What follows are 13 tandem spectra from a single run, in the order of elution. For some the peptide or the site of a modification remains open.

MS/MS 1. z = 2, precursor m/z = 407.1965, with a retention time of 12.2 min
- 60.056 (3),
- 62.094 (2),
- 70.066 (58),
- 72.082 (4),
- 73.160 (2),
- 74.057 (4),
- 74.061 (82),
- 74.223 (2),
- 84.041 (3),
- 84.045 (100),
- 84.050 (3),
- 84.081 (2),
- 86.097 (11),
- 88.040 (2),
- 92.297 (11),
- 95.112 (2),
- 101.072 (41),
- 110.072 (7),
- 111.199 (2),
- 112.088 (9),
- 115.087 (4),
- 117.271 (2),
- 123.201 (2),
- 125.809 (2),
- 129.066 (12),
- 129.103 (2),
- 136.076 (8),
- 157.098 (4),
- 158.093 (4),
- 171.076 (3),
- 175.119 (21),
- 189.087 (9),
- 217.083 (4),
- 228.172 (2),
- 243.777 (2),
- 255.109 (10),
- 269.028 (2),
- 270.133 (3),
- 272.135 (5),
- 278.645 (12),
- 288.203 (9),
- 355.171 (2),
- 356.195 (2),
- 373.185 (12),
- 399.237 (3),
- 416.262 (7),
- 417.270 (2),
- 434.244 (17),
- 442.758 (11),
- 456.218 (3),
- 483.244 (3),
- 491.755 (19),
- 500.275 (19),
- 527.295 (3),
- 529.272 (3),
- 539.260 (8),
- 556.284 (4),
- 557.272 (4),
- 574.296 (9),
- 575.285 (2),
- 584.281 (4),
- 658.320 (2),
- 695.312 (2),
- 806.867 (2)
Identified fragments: nothing assigned
Best match: unknown

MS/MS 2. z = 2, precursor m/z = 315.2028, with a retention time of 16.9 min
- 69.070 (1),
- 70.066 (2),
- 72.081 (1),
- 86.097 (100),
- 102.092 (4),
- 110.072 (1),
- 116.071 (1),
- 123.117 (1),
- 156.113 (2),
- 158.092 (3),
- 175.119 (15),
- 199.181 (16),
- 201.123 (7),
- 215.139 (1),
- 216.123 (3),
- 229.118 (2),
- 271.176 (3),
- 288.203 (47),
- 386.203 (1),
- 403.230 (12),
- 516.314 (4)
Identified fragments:
m/z 86.097: imm L/I
m/z 199.181: a2
m/z 386.203: y5-NH3
m/z 403.230: y5
m/z 516.314: y6
Best match: ILAAGGK, probability 0.40

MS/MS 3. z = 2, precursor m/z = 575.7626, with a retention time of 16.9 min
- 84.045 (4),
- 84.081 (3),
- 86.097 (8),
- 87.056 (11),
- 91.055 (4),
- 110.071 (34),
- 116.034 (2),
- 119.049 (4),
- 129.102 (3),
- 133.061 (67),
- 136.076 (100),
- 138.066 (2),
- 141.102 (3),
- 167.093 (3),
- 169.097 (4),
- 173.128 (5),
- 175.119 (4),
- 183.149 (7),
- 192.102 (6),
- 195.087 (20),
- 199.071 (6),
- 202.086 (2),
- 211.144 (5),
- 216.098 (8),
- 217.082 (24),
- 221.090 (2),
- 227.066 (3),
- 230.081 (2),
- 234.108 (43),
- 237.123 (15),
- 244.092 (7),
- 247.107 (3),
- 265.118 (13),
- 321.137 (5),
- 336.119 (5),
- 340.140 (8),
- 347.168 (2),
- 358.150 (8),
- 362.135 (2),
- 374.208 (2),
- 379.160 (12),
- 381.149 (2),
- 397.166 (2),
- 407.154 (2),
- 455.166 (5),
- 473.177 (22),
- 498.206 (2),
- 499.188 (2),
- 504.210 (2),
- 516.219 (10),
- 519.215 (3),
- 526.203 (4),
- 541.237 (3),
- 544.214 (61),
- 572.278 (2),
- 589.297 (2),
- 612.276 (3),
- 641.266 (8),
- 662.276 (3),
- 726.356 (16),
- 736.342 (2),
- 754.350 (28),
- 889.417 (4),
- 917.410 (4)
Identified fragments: nothing assigned
Best match: no confident match

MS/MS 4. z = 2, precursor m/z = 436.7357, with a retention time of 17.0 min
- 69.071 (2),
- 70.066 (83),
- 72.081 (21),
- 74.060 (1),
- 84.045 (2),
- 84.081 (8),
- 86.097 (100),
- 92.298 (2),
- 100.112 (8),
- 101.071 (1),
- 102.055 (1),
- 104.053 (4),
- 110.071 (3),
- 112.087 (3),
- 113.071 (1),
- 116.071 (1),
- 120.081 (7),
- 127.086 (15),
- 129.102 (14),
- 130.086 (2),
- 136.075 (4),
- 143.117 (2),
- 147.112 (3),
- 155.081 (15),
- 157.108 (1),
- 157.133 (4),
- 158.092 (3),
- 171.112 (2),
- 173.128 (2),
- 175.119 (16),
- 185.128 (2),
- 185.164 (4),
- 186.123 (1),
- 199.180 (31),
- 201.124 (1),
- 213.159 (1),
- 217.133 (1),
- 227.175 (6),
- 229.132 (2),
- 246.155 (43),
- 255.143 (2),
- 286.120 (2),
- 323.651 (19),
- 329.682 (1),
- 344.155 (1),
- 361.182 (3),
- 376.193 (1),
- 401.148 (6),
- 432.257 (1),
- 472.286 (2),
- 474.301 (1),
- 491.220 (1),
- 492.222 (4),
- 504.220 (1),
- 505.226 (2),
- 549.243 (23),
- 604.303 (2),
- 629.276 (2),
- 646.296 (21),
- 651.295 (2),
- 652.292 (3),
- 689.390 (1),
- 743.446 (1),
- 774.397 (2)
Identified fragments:
m/z 70.066: imm P
m/z 86.097: imm L/I
m/z 104.053: imm M
m/z 112.087: imm R-NH3
m/z 127.086: internal PG-CO
m/z 155.081: internal PG
m/z 157.108: y1-H2O
m/z 158.092: y1-NH3
m/z 175.119: y1
m/z 199.180: a2
m/z 227.175: b2
m/z 229.132: y2-NH3
m/z 246.155: y2
m/z 286.120: internal PGM
m/z 323.651: y6++
m/z 344.155: y3-NH3
m/z 361.182: y3
m/z 401.148: internal PGMD
m/z 492.222: y4
m/z 549.243: y5
m/z 629.276: y6-NH3
m/z 646.296: y6
Best match: ILPGMDAR, probability 0.95
Modified residues: none | Formula: C37H65N11O11S | Calculated mass: 871.4586 Da | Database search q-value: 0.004

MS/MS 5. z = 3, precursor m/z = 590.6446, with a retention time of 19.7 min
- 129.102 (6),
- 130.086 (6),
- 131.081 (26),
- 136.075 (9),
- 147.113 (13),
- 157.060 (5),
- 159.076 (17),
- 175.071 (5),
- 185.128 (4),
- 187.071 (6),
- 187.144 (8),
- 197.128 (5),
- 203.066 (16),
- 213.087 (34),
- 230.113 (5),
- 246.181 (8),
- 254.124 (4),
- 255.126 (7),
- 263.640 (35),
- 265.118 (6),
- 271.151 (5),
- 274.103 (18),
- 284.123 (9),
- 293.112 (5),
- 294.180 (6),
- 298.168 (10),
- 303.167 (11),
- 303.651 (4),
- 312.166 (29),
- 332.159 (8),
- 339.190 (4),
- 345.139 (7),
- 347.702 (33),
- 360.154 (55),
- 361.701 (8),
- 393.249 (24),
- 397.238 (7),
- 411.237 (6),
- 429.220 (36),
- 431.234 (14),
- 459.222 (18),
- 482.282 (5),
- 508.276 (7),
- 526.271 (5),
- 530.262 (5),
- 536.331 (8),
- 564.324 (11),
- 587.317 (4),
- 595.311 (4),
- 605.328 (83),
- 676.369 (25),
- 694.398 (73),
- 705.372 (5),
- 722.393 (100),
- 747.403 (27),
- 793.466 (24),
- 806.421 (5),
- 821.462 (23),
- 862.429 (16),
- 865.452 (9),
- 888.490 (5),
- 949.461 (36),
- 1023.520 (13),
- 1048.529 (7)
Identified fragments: nothing assigned
Best match: no confident match

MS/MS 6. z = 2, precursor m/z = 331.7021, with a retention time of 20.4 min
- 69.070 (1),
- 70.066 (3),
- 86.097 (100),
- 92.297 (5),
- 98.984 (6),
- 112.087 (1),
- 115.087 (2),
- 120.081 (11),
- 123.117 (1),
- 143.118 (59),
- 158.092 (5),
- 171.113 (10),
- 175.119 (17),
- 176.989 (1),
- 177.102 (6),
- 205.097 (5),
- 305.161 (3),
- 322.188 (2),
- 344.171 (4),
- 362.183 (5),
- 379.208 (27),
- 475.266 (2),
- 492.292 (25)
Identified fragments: nothing assigned
Best match: no confident match

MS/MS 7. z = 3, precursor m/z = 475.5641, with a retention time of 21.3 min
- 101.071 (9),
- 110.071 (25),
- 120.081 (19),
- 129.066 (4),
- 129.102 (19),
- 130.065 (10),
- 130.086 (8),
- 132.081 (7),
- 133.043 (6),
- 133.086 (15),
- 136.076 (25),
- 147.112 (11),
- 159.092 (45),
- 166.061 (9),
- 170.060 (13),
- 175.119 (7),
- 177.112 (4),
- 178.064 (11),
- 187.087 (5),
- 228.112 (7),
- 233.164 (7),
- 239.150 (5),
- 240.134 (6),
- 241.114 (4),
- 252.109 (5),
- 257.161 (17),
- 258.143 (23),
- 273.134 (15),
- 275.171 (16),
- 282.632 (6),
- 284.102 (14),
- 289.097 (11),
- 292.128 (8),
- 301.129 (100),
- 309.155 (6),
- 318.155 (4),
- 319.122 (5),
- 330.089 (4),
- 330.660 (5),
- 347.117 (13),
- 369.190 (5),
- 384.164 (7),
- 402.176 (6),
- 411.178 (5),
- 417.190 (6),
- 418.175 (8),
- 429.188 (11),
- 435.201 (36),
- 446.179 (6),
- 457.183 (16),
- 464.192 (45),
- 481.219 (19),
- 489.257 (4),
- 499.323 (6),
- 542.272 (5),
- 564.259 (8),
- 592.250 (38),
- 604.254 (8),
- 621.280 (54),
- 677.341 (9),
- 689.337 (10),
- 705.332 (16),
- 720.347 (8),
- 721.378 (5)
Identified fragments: nothing assigned
Best match: no reliable match

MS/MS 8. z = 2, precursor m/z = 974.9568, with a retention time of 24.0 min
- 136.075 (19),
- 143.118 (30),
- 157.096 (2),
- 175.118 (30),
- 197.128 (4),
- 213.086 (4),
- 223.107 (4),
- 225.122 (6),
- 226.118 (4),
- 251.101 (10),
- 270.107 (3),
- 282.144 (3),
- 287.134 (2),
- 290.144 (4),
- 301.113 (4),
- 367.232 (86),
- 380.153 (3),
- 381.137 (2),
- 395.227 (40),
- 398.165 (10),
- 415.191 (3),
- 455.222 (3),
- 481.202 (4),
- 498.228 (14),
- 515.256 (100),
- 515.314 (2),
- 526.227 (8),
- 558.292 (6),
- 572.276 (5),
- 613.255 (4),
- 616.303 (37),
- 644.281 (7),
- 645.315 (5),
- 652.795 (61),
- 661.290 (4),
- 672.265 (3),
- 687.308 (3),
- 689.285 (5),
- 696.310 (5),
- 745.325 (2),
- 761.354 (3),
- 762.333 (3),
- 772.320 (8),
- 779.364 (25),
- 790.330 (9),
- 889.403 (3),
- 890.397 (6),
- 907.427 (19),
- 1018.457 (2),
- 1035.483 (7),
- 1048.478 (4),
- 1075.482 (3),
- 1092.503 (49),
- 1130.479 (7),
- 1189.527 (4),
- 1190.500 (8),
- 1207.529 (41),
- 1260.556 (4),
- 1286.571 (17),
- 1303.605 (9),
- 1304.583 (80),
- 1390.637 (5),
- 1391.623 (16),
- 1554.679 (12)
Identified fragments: nothing assigned
Best match: none found

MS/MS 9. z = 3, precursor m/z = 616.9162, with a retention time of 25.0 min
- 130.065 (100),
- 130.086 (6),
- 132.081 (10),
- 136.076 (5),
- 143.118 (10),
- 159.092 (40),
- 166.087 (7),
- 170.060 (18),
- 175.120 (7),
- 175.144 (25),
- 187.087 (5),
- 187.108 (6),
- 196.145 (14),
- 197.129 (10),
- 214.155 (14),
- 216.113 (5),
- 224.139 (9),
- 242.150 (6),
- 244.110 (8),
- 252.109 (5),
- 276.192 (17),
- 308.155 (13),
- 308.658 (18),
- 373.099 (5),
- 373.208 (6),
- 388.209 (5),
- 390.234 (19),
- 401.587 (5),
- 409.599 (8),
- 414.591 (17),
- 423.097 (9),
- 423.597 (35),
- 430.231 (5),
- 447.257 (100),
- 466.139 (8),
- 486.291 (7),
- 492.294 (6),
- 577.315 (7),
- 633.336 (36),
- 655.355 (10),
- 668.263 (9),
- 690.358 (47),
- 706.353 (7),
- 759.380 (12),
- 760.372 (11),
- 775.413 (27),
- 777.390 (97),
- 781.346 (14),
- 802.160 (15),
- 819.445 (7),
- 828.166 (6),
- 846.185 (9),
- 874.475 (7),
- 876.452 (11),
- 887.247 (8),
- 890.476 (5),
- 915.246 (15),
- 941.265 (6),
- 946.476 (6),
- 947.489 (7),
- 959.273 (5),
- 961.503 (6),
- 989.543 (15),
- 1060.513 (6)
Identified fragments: nothing assigned
Best match: unknown

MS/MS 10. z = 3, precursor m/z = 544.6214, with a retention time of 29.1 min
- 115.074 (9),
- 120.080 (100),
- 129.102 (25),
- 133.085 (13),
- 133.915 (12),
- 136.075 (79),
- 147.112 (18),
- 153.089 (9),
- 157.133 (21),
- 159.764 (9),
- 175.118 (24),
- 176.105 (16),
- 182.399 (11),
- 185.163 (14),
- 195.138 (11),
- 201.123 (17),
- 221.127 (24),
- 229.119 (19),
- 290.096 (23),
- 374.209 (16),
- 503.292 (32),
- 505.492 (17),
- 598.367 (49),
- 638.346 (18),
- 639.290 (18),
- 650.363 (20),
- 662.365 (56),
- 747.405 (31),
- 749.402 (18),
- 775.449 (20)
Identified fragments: nothing assigned
Best match: unidentified

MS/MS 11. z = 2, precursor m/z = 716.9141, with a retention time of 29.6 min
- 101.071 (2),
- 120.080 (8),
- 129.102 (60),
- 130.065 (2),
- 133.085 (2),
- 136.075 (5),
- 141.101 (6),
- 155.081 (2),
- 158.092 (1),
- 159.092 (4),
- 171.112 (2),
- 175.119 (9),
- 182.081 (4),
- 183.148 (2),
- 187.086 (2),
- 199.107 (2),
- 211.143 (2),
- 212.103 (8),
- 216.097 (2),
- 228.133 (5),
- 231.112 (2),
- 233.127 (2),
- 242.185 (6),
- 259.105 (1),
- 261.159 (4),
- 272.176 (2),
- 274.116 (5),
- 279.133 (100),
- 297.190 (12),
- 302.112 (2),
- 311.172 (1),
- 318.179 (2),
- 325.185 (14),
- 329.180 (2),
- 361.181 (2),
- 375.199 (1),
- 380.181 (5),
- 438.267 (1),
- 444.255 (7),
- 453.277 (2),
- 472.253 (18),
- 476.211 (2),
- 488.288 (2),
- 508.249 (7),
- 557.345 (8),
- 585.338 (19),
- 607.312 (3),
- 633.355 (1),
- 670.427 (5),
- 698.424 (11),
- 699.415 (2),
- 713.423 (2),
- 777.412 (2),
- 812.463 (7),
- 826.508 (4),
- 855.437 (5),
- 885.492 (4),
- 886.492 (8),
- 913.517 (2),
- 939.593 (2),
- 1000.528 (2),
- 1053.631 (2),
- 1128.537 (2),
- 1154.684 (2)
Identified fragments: nothing assigned
Best match: unassigned

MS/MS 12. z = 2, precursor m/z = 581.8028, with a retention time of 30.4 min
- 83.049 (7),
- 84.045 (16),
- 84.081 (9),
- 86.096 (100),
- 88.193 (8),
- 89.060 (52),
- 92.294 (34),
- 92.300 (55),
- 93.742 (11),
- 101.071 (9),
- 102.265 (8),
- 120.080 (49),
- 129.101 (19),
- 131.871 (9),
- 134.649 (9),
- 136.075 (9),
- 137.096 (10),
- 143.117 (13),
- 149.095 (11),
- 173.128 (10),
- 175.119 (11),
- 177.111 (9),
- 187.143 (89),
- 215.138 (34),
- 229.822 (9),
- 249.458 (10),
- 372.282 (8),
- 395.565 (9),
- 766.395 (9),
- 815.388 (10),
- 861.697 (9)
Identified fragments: nothing assigned
Best match: none found

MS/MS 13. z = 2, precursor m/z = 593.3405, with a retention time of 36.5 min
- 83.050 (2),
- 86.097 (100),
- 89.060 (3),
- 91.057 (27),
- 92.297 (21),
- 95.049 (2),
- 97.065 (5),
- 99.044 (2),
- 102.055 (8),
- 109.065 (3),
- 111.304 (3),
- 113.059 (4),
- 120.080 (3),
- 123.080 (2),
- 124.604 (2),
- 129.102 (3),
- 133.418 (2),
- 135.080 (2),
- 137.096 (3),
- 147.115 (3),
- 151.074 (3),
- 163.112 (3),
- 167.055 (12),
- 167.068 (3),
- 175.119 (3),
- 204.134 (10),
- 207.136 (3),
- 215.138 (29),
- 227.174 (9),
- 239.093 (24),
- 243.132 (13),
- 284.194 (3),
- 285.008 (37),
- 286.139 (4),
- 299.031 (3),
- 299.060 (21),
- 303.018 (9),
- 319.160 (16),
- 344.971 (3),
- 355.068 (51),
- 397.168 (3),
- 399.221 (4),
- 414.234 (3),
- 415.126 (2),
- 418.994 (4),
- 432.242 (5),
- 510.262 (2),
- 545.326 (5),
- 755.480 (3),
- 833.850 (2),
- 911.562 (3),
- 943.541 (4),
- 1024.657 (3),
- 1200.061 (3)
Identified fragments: nothing assigned
Best match: unknown

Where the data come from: Peptides were generated by digestion with trypsin. Fragmentation used: HCD.